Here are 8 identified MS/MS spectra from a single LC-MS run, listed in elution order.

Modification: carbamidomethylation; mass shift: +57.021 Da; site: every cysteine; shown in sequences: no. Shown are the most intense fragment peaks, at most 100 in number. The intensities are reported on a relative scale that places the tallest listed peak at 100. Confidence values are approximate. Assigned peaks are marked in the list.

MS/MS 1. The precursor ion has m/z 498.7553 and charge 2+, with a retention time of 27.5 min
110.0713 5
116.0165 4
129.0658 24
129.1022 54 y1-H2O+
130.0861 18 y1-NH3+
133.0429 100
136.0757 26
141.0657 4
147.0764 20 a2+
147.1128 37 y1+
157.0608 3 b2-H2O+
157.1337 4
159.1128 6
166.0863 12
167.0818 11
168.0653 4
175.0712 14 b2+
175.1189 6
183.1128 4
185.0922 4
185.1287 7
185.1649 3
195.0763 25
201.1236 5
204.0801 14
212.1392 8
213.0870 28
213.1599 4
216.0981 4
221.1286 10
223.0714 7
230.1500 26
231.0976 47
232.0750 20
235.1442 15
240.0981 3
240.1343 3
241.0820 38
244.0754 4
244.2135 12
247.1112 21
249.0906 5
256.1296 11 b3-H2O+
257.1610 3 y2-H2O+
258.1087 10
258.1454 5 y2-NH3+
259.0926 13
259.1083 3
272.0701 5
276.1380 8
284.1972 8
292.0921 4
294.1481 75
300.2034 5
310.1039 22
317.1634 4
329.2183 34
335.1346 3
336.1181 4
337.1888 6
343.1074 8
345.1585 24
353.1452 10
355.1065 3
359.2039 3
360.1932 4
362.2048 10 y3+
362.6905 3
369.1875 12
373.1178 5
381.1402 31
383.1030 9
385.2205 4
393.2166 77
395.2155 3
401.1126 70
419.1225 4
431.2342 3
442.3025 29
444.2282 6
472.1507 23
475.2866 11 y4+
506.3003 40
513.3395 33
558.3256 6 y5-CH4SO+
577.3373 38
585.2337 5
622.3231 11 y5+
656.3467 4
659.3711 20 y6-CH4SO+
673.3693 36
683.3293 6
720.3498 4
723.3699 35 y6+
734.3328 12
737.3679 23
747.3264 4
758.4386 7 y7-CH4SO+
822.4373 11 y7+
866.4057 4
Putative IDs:
1. SSVTM[+15.9949]LSQK | probable
Calculated mass: 995.4957 Da
Precursor error: +0.3 ppm
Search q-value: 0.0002
Probably co-isolated: EECAIVM[+15.9949]K/2 at m/z 498.23, with b2+ at 259.0926, y2+ at 294.1481, y3+ at 393.2166, b3+ at 419.1225, y4+ at 506.3003, y5+ at 577.3373, y6+ at 737.3679, y7+ at 866.4057

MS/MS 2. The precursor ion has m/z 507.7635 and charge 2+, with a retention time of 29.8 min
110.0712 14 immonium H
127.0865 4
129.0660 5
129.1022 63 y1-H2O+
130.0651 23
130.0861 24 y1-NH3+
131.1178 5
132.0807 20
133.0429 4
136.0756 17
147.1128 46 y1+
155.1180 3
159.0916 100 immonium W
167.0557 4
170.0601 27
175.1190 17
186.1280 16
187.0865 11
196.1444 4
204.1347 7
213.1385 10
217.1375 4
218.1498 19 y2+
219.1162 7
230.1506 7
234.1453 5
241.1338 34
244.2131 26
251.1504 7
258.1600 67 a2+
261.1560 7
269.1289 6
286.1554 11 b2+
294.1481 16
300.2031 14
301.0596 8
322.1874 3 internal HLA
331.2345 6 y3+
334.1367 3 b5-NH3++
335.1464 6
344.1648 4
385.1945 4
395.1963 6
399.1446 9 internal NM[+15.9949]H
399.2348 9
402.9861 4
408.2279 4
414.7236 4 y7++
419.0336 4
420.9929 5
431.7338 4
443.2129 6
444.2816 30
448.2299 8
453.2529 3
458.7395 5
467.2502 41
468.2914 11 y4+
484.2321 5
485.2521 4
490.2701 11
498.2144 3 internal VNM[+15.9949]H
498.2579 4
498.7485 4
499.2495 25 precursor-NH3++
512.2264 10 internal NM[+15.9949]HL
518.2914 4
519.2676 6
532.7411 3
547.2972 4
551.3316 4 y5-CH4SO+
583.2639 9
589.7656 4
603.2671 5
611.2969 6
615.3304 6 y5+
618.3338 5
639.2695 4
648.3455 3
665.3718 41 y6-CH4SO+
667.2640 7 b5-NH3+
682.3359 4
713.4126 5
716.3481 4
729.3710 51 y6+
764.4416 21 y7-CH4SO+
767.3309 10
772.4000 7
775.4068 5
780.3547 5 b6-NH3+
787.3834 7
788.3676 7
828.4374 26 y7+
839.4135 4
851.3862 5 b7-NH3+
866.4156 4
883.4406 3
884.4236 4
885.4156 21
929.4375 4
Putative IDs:
1. WVNM[+15.9949]HLAK | secure
Calculated mass: 1013.5117 Da
Precursor error: +0.8 ppm
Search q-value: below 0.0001

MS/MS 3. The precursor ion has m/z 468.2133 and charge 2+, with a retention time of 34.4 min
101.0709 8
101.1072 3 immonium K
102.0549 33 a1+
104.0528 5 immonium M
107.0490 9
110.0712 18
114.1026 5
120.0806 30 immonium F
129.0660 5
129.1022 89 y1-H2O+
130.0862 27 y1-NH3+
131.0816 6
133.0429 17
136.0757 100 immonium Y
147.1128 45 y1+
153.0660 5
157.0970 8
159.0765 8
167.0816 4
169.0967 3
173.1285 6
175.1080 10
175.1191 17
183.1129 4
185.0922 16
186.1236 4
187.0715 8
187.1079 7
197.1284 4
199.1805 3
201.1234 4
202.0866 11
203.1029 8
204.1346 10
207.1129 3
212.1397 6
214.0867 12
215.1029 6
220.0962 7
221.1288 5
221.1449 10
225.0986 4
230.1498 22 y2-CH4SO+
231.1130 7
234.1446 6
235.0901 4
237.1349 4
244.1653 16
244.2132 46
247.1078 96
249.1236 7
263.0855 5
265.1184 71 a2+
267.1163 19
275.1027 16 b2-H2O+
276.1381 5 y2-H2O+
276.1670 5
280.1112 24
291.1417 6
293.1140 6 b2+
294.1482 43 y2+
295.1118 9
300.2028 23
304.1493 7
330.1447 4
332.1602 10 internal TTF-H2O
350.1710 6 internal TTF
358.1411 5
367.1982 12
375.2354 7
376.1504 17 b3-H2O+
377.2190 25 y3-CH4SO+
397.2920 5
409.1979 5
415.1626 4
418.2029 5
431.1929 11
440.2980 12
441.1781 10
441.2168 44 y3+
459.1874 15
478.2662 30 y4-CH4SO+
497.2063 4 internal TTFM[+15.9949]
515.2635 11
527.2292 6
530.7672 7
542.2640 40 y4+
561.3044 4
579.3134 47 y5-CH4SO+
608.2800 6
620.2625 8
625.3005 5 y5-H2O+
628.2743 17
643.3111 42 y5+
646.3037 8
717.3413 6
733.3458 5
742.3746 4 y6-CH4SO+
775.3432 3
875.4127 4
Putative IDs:
1. EYTTFM[+15.9949]K | secure
Calculated mass: 934.4106 Da
Precursor error: +1.5 ppm
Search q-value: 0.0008

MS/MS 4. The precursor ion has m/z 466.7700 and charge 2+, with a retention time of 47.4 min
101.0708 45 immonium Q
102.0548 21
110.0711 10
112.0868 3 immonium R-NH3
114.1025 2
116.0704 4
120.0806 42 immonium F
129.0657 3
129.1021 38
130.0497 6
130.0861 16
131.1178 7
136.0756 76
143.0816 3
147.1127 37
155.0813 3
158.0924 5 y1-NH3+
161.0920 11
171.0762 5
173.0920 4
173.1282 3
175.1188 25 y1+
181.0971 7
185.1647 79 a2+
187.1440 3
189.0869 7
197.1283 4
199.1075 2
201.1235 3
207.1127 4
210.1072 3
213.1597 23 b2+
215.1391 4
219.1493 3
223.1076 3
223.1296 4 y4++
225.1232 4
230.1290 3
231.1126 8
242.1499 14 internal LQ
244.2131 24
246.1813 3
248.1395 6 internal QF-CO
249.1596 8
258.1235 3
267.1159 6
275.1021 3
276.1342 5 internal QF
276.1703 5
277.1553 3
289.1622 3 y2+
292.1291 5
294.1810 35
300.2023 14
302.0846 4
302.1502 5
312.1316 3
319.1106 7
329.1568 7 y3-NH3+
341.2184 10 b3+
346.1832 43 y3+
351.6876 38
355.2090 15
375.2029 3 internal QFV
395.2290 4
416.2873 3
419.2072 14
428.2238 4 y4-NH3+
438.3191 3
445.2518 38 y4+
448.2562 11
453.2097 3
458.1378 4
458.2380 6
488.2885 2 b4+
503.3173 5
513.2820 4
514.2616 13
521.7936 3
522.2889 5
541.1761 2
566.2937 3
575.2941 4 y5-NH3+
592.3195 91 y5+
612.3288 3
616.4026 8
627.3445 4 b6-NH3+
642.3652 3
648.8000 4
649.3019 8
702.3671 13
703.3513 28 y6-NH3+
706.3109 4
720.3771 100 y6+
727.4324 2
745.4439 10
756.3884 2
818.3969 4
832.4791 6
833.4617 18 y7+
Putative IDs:
1. VLQFVGNR | secure
Calculated mass: 931.5240 Da
Precursor error: +1.6 ppm
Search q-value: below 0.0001

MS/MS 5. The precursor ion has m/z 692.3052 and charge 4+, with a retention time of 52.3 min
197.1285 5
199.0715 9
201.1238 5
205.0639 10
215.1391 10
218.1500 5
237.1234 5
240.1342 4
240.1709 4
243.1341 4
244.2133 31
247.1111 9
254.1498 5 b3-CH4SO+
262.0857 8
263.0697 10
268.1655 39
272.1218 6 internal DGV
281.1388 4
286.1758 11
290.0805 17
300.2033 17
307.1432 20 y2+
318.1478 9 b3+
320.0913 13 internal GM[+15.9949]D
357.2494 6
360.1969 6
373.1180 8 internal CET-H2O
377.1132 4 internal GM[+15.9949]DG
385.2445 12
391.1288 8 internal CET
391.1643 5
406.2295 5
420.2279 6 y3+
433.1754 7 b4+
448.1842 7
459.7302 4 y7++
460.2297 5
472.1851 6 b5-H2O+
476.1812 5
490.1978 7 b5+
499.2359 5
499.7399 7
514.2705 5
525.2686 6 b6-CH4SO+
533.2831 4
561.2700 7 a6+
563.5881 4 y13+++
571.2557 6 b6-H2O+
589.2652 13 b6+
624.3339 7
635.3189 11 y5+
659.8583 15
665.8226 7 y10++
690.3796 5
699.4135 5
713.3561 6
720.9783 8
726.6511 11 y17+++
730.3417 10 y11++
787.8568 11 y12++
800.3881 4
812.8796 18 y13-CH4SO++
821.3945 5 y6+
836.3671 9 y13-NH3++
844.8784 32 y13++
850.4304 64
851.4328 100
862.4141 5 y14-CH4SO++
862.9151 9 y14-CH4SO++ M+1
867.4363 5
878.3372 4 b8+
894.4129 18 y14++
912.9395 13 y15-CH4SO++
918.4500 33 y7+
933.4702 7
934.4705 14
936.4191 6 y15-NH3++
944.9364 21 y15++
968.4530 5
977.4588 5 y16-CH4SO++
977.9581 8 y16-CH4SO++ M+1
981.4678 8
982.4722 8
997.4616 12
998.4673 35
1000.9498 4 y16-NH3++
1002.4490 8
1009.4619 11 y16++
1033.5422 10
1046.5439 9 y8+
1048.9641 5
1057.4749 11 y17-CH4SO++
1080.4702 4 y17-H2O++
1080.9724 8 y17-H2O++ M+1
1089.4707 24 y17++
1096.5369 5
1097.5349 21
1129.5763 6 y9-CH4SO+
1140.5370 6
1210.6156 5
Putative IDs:
1. LGM[+15.9949]DGVCETVNDEHM[+15.9949]KPWSQLCK | secure
Calculated mass: 2765.1917 Da
Precursor error: -0.0 ppm
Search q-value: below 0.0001
Probably co-isolated: ATIVM[+15.9949]PEFASTAK/2 at m/z 691.36, with y2+ at 218.1500, b3+ at 286.1758, b4+ at 385.2445, y4+ at 406.2295, y6+ at 624.3339, y8+ at 850.4304, y9+ at 997.4616, y10+ at 1096.5369

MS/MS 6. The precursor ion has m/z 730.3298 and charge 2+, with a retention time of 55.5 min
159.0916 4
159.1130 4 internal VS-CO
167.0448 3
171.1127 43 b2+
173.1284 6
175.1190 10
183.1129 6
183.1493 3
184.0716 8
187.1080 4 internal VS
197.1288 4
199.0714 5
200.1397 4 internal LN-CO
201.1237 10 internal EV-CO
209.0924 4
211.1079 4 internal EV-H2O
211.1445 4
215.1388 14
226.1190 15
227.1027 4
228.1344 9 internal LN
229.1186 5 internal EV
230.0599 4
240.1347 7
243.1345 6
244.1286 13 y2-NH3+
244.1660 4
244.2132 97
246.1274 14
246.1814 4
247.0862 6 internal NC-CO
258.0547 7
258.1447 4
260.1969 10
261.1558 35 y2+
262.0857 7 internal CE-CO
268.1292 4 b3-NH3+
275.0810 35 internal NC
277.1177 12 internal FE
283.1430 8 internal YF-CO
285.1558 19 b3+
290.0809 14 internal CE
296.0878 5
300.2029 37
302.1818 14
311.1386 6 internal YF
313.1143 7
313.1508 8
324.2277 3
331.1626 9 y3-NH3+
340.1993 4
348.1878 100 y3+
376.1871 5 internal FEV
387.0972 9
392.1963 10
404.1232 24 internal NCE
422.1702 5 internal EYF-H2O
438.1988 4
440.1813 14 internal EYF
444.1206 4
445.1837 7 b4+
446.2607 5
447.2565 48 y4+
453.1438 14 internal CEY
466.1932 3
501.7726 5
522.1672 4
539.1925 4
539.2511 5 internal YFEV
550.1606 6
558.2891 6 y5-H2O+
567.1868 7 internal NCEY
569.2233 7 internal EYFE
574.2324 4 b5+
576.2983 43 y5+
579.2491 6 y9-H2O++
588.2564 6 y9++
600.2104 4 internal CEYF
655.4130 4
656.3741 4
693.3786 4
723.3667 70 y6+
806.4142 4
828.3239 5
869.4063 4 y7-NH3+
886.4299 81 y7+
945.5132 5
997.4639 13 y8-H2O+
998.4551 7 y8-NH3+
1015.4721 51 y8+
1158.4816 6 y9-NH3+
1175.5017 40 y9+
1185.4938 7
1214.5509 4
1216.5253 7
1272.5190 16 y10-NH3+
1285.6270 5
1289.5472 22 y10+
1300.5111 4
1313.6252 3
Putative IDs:
1. GLNCEYFEVSNK | secure
Calculated mass: 1458.6449 Da
Precursor error: +0.1 ppm
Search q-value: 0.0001

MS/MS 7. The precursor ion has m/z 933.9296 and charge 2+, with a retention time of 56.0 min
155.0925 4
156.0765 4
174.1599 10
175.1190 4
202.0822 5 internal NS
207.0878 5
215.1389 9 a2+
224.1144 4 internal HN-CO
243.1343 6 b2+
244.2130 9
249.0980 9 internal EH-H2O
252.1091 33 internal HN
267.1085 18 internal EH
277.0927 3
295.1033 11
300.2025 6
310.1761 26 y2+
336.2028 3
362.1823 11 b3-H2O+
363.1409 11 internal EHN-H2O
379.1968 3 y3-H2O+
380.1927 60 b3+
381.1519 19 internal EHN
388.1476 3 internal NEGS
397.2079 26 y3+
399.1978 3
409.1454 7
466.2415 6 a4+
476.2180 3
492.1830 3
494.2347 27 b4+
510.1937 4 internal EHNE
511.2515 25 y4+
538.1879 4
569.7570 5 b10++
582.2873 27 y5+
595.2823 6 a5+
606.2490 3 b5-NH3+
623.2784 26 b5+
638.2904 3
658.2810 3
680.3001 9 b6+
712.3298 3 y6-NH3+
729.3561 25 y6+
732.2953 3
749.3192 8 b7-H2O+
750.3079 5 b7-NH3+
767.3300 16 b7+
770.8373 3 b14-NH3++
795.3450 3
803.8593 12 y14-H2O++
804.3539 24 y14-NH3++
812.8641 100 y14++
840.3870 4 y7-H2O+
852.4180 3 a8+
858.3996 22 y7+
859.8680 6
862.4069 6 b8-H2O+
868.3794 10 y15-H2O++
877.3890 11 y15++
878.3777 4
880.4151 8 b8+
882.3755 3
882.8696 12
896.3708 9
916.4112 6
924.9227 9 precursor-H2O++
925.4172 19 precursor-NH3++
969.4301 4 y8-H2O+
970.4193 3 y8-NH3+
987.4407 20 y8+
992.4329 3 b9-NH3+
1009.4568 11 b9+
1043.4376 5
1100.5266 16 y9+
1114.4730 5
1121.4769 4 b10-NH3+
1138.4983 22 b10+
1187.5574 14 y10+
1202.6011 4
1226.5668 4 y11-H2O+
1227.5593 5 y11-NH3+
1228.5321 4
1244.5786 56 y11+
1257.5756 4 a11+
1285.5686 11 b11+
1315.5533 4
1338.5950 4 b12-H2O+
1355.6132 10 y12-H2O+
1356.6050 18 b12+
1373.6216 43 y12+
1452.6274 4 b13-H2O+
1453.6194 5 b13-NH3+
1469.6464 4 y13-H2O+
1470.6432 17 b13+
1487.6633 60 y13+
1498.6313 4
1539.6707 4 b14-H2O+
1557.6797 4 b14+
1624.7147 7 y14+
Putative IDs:
1. IEHNEGSLEEFANSYK | secure
Calculated mass: 1865.8432 Da
Precursor error: +0.8 ppm
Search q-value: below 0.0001

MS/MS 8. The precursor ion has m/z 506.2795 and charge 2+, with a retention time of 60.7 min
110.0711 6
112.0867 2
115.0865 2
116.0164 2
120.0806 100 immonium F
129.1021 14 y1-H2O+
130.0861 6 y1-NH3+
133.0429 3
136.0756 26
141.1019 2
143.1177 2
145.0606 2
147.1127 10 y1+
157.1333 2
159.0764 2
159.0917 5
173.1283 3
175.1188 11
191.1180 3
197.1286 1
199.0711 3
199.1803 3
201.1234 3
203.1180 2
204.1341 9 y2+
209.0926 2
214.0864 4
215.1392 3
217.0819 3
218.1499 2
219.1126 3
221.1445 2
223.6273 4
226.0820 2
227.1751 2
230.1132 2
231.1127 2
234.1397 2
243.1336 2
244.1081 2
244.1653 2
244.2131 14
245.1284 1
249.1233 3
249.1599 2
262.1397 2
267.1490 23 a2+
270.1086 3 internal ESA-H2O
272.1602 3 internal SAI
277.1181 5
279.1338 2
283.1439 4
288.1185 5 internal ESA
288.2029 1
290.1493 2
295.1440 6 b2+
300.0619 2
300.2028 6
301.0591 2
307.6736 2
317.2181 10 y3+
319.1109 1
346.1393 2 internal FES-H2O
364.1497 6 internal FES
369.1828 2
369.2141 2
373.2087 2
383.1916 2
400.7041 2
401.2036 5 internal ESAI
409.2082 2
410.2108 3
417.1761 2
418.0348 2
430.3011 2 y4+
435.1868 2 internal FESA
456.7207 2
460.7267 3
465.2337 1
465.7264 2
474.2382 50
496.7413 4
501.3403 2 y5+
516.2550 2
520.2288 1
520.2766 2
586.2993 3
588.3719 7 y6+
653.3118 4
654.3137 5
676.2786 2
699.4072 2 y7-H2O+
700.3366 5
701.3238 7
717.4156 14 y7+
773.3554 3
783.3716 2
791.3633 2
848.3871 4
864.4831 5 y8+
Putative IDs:
1. FFESAIIGK | secure
Calculated mass: 1010.5437 Da
Precursor error: +0.8 ppm
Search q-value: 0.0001

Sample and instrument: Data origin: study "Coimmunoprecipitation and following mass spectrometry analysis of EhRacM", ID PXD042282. The sample was taken from Entamoeba histolytica HM-1:IMSS. Sample conditions: strain: HM-1:IMSS; material: trophozoites; genotype: empty vector (pEhEx-HA mock); treatment: DSP crosslinking; medium: BIS medium; extract: anti-HA co-immunoprecipitation eluate. Protein cleavage by trypsin. The mass spectrometer was Orbitrap Fusion Lumos.